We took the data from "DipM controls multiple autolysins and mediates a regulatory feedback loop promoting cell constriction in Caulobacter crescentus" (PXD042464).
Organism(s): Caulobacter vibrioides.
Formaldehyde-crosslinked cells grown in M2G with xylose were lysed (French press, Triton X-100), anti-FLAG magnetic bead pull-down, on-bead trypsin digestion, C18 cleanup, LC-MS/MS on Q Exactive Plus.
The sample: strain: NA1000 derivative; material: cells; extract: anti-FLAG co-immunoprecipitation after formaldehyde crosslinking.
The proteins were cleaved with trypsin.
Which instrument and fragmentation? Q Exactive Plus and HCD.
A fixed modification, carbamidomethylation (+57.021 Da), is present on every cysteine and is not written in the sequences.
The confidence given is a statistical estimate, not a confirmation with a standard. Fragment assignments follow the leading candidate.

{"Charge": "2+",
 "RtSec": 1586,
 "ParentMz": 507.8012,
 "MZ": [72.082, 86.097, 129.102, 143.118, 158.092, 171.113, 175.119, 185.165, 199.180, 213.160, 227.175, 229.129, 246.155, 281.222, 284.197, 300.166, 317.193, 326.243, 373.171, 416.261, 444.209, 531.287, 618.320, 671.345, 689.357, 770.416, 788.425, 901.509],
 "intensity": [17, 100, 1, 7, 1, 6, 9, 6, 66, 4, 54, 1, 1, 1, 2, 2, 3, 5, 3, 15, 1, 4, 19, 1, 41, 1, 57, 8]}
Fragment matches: V immonium 72.082, L/I immonium 86.097, internal-VA-CO 143.118, y1-NH3 158.092, internal-VA 171.113, y1 175.119, internal-LV-CO 185.165, a2 199.180, internal-LV 213.160, b2 227.175, y2-NH3 229.129, y2 246.155, internal-LVA 284.197, y3-NH3 300.166, y3 317.193, b3 326.243, internal-VASD 373.171, y4 416.261, y5 531.287, y6 618.320, y7-H2O 671.345, y7 689.357, y8-H2O 770.416, y8 788.425, y9 901.509
Proposed sequence: ILVASDVAAR
Assignment confidence: confident
Other candidates: none
PTMs: none; Share of listed intensity explained: 99%; Observed mass: 1013.588 Da; Order taken from the database: none